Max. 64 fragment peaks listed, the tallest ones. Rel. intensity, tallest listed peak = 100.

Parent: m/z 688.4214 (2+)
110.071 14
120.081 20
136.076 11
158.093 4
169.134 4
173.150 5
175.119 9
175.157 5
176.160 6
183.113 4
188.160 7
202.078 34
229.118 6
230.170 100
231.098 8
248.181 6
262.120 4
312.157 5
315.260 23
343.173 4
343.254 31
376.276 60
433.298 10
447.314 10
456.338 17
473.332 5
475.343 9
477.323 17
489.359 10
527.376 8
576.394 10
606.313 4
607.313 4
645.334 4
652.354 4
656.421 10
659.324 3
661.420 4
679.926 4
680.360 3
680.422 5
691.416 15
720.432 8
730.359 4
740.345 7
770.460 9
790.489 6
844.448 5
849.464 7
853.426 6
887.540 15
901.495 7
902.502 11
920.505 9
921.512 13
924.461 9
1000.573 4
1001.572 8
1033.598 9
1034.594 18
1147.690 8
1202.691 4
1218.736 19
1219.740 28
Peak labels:
tag ion: 230.170
a_1: 315.260
b_1: 343.254
y_1: 376.276
b_2: 456.338
y_2: 475.343
b_3: 527.376
b_4: 656.421
y_4: 720.432
b_5: 770.460
y_5: 849.464
b_6: 901.495
y_6-H2O: 902.502
y_6: 920.505
b_7: 1000.573
y_7: 1033.598
What it could be:
1. [+229.1629]-IIAENMVK[+229.1629] 99%
Modifications: a TMT 6/10/11-plex tag on the N-terminus and a TMT 6/10/11-plex tag on K8
Calculated monoisotopic mass: 1374.8311 Da
Error: -2.0 ppm
Matched intensity: 44%
Bond coverage: 7 of 7
Precursor neutral mass: 1374.828 Da

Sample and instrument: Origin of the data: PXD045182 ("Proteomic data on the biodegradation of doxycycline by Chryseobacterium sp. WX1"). The sample was taken from Chryseobacterium sp. P567. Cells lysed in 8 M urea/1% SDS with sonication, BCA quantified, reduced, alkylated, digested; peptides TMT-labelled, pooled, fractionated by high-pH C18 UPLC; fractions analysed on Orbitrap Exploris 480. Digestion was done with trypsin. Run on Orbitrap Exploris 480, fragmented with HCD.